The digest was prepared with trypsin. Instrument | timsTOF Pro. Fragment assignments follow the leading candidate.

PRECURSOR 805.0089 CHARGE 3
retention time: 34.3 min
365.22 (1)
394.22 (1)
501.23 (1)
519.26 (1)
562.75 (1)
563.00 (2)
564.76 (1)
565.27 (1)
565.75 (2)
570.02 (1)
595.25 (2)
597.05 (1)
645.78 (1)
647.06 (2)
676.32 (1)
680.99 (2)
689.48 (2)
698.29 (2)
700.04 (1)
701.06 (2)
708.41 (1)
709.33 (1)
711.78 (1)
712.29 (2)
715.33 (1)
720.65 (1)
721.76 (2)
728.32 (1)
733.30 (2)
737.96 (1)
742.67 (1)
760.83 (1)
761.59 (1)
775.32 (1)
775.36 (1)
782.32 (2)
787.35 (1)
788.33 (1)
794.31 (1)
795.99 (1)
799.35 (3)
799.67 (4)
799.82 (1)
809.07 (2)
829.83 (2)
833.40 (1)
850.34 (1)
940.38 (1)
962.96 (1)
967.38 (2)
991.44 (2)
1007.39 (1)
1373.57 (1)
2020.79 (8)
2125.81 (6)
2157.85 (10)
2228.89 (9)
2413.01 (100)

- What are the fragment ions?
  676.32 y6; 991.44 y8 +WE; 564.76 y9++ +H; 788.33 y13++; 967.38 y16++ +DNE; 2020.79 y17 +S; 2157.85 y18 +H; 2228.89 y19 +A; 709.33 b7; 711.78 b13++; 2125.81 b19; 501.23 y4-NH3; 1007.39 b10-NH3; 2413.01 precursor

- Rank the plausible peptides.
  1. ALAHSDNEADTC[+57.0215]HWEASDDLR (very strong)